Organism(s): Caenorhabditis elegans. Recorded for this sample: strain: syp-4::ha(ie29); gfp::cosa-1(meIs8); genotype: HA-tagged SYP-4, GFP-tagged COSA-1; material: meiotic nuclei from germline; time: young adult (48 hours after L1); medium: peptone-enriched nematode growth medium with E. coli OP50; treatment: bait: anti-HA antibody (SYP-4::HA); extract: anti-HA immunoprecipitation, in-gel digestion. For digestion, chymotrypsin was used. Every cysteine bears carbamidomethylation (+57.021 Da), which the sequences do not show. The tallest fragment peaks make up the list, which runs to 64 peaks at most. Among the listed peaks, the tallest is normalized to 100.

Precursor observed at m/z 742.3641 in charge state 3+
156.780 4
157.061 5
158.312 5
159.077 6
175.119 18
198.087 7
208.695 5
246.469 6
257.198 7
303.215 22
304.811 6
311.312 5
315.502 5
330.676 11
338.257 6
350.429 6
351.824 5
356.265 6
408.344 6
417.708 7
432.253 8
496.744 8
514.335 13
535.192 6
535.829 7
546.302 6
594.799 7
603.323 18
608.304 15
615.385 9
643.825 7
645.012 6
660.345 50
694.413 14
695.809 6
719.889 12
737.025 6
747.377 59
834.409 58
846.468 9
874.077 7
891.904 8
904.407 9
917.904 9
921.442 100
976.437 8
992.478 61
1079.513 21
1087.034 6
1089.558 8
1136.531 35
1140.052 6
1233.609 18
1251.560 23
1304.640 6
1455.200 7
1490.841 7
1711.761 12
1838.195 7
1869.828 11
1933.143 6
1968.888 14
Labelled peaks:
- 159.077: SA internal
- 175.119: y1
- 257.198: b2
- 303.215: y2
- 330.676: y7^2
- 338.257: b3-18
- 356.265: b3
- 417.708: y9^2
- 432.253: y3
- 496.744: y11^2
- 514.335: b5
- 546.302: y5
- 603.323: y6
- 608.304: b13-18^2
- 615.385: b6
- 643.825: b14-18^2
- 660.345: y7
- 747.377: y8
- 834.409: y9
- 846.468: b9
- 891.904: y20^2
- 904.407: y10-17
- 921.442: y10
- 976.437: y22-17^2
- 992.478: y11
- 1079.513: y12
- 1089.558: b11
- 1136.531: y13
- 1233.609: b13
- 1251.560: y14
- 1304.640: b14
- 1711.761: y19
- 1869.828: y21
- 1968.888: y22
Call: KKVSATGSSQDGSASSSGGGGEKR
Est. probability: 99%
PTMs: none | Formula: C86H149N31O38 | Monoisotopic mass: 2224.0680 Da | Mass error: +1.1 ppm | Matched intensity: 79% | Backbone bonds with an ion: 19 of 23 | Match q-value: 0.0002 | Species: Caenorhabditis elegans | Specificity: one end was not made by the enzyme | Residues the ladder does not order: G7-S9